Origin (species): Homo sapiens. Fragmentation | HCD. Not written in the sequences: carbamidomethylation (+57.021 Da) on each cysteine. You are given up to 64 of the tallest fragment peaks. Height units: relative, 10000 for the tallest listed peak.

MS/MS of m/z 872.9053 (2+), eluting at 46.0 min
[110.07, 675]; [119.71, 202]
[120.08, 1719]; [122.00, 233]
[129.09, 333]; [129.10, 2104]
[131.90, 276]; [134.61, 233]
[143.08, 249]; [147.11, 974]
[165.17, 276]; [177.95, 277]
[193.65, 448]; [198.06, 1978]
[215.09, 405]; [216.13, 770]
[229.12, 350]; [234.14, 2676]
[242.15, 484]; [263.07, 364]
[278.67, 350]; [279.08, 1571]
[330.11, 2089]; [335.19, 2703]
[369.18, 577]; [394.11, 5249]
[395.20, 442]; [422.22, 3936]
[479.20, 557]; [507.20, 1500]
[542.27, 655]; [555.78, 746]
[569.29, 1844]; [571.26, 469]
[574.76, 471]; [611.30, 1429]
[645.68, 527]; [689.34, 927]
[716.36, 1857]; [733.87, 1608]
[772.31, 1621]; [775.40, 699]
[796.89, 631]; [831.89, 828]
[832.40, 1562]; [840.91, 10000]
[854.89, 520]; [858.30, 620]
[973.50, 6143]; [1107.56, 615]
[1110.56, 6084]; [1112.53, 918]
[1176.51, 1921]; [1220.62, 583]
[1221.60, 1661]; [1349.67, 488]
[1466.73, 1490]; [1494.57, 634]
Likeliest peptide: MM(+15.99)DLQHGSLFFSTSK - 50%; else M(+15.99)MDLQHGSLFFSTSK - 50%
The site of the modification is ambiguous.
Protein match: L-lactate dehydrogenase C chain (LDHC, P07864); Protein's organism: Homo sapiens; Precursor neutral mass: 1743.796 Da
Peak labels (best match):
110.07,Imm-H
120.08,Imm-F
129.10,y1-H2O
147.11,y1
215.09,b2-CH4SO
216.13,y2-H2O
229.12,int(DL)
234.14,y2
242.15,int(LQ)
263.07,int(M(+15.99)D)
279.08,b2
330.11,b3-CH4SO
335.19,y3
394.11,b3
395.20,int(HGSL)
422.22,y4
479.20,a4
507.20,b4
555.78,y10++
569.29,y5
611.30,y11-NH3++
716.36,y6
733.87,y13++
772.31,b6
840.91,parent-CH4SO++
973.50,y9
1110.56,y10
1112.53,b10-CH4SO
1176.51,b10
1221.60,y11-NH3
1466.73,y13